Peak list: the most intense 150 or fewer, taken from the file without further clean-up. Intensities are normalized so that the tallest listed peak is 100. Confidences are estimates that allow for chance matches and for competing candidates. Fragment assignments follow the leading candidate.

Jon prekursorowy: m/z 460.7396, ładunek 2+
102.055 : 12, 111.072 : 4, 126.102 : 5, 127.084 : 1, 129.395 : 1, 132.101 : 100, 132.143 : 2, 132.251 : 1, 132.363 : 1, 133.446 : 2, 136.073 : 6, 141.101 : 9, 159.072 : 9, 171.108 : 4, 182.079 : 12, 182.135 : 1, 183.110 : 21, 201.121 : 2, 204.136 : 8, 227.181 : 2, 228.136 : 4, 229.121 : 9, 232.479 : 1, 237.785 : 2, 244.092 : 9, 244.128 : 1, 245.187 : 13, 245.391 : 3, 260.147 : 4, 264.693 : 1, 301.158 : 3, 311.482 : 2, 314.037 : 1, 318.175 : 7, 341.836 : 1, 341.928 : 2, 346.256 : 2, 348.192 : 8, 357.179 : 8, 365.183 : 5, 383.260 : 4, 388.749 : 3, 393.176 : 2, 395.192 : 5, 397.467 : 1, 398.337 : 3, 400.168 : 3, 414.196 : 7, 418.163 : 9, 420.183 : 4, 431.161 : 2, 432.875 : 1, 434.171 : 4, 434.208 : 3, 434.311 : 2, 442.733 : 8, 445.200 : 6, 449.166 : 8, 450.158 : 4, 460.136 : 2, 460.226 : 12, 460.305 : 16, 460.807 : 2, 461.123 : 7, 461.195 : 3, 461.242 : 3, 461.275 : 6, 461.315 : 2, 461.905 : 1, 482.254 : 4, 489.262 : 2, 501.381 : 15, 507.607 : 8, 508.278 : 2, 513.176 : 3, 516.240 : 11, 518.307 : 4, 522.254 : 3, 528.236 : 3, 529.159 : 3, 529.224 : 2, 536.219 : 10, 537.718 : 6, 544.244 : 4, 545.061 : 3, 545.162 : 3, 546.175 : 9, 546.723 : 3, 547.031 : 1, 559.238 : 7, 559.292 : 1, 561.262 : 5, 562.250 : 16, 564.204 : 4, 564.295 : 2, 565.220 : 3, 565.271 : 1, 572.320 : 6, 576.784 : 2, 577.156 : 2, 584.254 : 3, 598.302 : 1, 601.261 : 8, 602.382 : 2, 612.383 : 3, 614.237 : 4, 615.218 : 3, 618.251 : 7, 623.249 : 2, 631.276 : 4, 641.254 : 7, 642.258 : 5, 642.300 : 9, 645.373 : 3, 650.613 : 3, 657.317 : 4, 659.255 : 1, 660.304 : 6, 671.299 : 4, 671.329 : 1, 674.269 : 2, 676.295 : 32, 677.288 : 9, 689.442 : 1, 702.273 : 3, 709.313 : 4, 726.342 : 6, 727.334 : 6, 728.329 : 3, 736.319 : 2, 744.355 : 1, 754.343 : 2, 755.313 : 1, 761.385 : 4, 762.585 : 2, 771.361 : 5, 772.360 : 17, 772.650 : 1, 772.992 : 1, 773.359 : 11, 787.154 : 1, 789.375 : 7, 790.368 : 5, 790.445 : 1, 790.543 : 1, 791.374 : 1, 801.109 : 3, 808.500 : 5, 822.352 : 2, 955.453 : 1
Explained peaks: y1 +L at 132.101; y2 +L at 245.187; y5 +GFD at 564.295; b2 +IN at 228.136; b3 +E at 357.179; b4 +G at 414.196; b5 +F at 561.262; b6 +D at 676.295; b7 +L at 789.375; y4-H2O at 489.262; y7-NH3 at 790.368; b5-NH3 at 544.244; b6-NH3 at 659.255; b7-H2O at 771.361; b7-NH3 at 772.360; a7 at 761.385; int EGFD at 449.166; Imm-E at 102.055; b7-NH3 iso1 at 773.359; y7-NH3 iso1 at 791.374
Hits:
1. INEGFDLL [98%]
Modified residues: none
Elemental formula: C42H65N9O14
Monoisotopic mass: 919.4651 Da
Matched intensity: 31%
Bonds covered: 6 of 7
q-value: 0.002
Measured neutral mass: 919.465 Da
Stretches of unproven order: I1-N2

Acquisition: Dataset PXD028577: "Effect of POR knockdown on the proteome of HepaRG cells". The sample material stems from Homo sapiens. Conditions of this sample: strain: HepaRG; material: differentiated HepaRG cells. Protease used: trypsin. Acquisition was done on 6550 iFunnel Q-TOF LC/MS.